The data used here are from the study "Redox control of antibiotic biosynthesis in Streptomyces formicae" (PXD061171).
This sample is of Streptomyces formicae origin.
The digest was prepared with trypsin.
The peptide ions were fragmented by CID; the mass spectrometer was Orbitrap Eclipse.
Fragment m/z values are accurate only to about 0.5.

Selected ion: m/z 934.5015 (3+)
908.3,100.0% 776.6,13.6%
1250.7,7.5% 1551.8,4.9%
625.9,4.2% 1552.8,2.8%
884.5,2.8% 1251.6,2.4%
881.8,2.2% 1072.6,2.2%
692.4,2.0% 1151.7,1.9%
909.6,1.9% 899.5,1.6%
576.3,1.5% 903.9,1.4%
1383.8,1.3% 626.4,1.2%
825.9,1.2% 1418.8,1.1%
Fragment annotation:
  1072.6 y9
  1383.8 y12
  1551.8 y14
  776.6 y14++
  884.5 b5
  1151.7 b8
  1250.7 b9
  625.9 b9++
  1418.8 b11
  1251.6 b9 isotope
  1552.8 y14 isotope
Interpretation: (tmtpro)-YIDSTPGIVPAPLTPEETAEIQR - 60%
Precursor neutral mass: 2800.483 Da